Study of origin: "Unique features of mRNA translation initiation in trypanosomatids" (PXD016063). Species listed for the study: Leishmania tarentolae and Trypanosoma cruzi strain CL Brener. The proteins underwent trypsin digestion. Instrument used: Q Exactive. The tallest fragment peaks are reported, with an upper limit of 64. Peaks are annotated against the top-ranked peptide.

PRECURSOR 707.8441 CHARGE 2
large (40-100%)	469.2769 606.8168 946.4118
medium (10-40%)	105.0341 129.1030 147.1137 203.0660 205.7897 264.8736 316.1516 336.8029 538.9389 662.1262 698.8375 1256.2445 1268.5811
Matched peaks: y1-H2O = 129.10; y1 = 147.11; b2 = 203.07; b3 = 316.15; y4 = 469.28; y10 2+ = 606.82; parent-H2O 2+ = 698.84; b8 = 946.41; b11 = 1268.58
Likeliest peptide: SDLEDTREPPQK
Confidence: good
PTMs: none | Formula: C58H95N17O24 | Calculated mass: 1413.6736 Da | Precursor error: +0.0 ppm | Bond coverage: 4 of 11 | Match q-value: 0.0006 | Observed mass: 1413.674 Da